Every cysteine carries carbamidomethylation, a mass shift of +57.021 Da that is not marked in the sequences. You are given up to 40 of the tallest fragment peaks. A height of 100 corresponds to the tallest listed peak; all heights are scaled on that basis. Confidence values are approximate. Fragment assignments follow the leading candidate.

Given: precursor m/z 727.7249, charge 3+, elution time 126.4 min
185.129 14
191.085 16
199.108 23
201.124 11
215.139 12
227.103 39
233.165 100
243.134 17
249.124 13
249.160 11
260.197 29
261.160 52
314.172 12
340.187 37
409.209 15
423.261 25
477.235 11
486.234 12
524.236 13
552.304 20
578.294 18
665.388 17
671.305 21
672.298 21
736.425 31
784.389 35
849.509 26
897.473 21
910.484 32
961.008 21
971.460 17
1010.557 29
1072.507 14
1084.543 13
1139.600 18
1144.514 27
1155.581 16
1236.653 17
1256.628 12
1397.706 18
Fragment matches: 233.165 a2, 260.197 y2, 261.160 b2, 314.172 internal-ALE, 423.261 y3, 477.235 internal-ALEY, 552.304 y4, 665.388 y5, 672.298 internal-PSSRED, 736.425 y6, 849.509 y7, 910.484 y15++, 961.008 y16++
Peptide call: IFTPSSREDWLLALEYIK
Estimated confidence: fairly high, 90%
Mods: none | Molecular formula: C103H157N23O29 | Calculated mass: 2180.1518 Da | Error: +0.5 ppm | Intensity explained: 44% | From protein: PH domain-containing protein (HMPREF0397_0053, D5RA18) | Protein's organism: Fusobacterium nucleatum

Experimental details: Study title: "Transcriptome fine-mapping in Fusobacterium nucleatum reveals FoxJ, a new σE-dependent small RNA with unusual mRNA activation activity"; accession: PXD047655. Biological source: Fusobacterium nucleatum subsp. nucleatum ATCC 23726. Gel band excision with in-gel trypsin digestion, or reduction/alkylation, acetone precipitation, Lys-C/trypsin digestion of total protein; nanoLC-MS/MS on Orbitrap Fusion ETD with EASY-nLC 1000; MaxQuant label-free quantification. Conditions of this sample: strain: ATCC 23726; material: cells; genome: NZ_CP028109.1. The peptides come from proteins digested with trypsin. Fragmentation by HCD; spectra measured on Orbitrap Fusion.